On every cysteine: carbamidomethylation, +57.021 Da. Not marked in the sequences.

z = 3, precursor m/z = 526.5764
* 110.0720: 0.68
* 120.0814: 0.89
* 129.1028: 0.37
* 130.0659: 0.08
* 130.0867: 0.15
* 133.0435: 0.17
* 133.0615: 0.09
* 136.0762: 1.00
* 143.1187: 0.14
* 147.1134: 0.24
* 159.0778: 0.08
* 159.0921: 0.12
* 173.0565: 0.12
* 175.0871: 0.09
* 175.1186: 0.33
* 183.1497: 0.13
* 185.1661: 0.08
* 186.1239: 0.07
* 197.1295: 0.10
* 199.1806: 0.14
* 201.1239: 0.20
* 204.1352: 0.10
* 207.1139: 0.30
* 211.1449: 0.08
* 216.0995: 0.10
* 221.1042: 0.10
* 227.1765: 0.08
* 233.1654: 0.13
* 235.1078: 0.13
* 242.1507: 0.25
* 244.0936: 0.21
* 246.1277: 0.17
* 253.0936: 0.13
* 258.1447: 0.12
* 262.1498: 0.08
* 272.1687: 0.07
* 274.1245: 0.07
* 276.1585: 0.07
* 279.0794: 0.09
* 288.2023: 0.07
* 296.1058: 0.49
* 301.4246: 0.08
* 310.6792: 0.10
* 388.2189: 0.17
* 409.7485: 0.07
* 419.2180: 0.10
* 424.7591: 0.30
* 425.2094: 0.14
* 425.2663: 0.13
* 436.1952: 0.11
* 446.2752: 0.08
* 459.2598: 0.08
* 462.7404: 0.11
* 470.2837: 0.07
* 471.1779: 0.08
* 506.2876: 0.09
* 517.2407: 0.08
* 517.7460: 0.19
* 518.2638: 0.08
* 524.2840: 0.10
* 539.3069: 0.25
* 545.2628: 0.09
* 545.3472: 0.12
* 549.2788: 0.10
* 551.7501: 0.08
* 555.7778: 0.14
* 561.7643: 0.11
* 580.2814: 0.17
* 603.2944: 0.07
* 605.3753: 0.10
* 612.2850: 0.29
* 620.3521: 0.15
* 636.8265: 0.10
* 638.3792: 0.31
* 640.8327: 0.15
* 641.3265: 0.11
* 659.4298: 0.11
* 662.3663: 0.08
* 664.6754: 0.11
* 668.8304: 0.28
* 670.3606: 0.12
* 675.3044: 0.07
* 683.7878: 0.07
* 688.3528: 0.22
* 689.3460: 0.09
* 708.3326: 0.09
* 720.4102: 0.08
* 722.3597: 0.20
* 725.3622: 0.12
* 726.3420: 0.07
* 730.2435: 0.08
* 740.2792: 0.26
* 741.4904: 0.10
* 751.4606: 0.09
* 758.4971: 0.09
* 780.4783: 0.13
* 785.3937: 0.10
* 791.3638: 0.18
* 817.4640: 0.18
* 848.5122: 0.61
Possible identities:
1. HM[Oxidation]WPGDLSNVYSR	98%
Modified residues: oxidation on M2; Molecular formula: C69H100N20O21S; Monoisotopic mass: 1576.7093 Da; Precursor mass error: -1.2 ppm; Intensity explained: 20%; Backbone bonds with an ion: 7 of 12; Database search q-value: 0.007; Neutral mass: 1576.707 Da; Order taken from the database: H1-W3, P4-D6, S8-N9
Marked peaks:
- 175.1186: y1
- 262.1498: y2
- 425.2094: y3
- 524.2840: y4
- 725.3622: y6
- 471.1779: b3
- 740.2792: b6
- 708.3326: y6-17
- 545.2628: y10-18^2
- 221.1042: b2-64
- 110.0720: imm(H)
- 136.0762: imm(Y)
- 159.0921: imm(W)

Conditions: Sample source (organism): Danio rerio. Sample conditions: material: gastrointestinal tract. The peptides come from proteins digested with trypsin. Fragment spectra were generated by HCD and measured on Q Exactive HF.